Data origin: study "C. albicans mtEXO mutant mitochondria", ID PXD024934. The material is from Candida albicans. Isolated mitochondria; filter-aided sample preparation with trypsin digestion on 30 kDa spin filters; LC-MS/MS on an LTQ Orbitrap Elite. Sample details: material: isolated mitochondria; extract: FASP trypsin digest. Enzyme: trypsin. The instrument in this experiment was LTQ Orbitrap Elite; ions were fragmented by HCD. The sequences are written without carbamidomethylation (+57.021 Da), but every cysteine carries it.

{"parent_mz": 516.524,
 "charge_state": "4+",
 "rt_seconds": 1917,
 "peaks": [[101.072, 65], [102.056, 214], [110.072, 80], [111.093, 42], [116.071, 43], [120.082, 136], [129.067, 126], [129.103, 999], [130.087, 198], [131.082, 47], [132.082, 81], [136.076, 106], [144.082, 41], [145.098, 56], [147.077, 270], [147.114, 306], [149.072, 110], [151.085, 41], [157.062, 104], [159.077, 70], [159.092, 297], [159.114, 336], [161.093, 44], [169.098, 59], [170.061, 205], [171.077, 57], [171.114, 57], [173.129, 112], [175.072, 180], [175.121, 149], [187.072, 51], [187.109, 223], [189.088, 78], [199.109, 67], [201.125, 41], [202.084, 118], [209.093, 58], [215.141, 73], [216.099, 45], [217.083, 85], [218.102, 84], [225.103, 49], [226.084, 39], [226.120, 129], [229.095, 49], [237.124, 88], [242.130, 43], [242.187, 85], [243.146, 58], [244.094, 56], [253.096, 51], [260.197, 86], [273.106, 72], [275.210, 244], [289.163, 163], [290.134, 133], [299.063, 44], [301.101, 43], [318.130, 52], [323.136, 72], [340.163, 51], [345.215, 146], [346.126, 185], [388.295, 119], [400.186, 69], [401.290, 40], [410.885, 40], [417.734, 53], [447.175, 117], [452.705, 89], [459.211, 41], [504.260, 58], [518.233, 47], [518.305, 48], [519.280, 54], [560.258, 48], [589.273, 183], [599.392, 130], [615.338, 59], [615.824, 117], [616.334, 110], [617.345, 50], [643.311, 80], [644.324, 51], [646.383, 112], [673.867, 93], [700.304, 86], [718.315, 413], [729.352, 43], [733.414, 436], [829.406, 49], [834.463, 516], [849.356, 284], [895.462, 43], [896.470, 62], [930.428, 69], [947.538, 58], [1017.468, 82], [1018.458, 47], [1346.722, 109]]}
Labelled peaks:
147.114 → y1+
275.210 → y2+
388.295 → y3+
646.383 → y5+
733.414 → y6+
834.463 → y7+
417.734 → y7++
1346.722 → y12+
673.867 → y12++
187.109 → b2+
129.103 → y1-H2O+
130.087 → y1-NH3+
616.334 → y11-H2O++
169.098 → b2-H2O+
159.114 → a2+
318.130 → int TSE
346.126 → int SEE
400.186 → int PTSN
447.175 → int TSEE
459.211 → int SEEI
102.056 → Imm-E
Best candidate: VSSSNNKPTSNLTSEEIKK, 99%
PTMs: none; Monoisotopic mass: 2062.0542 Da; Backbone bonds with an ion: 8 of 18; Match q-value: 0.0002; Source protein: J domain-containing protein (CAALFM_C405810WA, Q5A441); Location: 168-186; Taxon: Candida albicans; Residues whose order the peaks leave open: V1-S2, S3-K7, P8-L12